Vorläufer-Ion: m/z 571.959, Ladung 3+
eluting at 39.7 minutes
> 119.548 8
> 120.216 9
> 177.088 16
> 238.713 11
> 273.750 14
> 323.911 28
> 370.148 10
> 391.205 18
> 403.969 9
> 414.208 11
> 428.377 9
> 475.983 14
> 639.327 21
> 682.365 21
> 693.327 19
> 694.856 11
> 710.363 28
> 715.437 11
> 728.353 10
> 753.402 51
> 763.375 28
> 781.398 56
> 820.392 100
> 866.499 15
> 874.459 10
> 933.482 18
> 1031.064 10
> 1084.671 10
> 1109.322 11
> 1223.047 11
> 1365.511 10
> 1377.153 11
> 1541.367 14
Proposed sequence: QERPGAAAIGSARGQSTG
Confidence: 90%
Chemical formula: C68H116N26O26 | Calculated monoisotopic mass: 1712.8554 Da | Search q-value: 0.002 | Measured neutral mass: 1712.855 Da
Assigned peaks: 177.088 y2+, 763.375 y8+, 820.392 y9+, 933.482 y10+, 414.208 b3+, 639.327 b6+, 710.363 b7+, 781.398 b8+, 391.205 b8++, 693.327 b7-NH3+, 682.365 a7+, 753.402 a8+

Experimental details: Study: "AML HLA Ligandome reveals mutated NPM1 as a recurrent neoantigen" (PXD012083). The specimen is from Homo sapiens. Undigested sample; no protease applied. Which fragmentation method? HCD.